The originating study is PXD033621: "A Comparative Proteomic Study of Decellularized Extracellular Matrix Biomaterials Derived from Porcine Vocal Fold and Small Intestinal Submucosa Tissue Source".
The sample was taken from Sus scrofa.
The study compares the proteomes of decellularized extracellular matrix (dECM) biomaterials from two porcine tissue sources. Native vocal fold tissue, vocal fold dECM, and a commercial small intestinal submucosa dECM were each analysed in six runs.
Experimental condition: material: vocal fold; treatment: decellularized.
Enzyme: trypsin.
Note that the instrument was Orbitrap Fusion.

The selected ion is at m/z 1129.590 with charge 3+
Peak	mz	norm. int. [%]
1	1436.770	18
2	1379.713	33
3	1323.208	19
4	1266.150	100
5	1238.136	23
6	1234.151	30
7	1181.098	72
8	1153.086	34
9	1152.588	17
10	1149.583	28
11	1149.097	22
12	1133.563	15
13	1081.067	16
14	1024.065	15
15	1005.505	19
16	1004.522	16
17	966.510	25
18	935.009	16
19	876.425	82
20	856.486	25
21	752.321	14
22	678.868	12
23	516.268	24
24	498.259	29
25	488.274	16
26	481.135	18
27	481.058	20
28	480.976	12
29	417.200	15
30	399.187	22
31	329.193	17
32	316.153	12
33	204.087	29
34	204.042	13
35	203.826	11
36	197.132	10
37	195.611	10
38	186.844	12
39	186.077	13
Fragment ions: y3 = 329.193, y8 = 876.425, y9 = 1004.522, y18^2 = 966.510, y22^2 = 1152.588, y23^2 = 1181.098, y25^2 = 1266.150, y27^2 = 1379.713, b4 = 417.200, b5 = 516.268, b8 = 856.486, y23-CH4SO^2 = 1149.097, y25-CH4SO^2 = 1234.151, b4-H2O = 399.187, b5-H2O = 498.259, a5 = 488.274, internal-TDV = 316.153, y22^2 M+1 = 1153.086
Candidate: SITDVINIGIGGSDLGPLM[Oxidation]VTEALKPYSAEGPR (prob. 0.90)
Modified residues: oxidation on M19 | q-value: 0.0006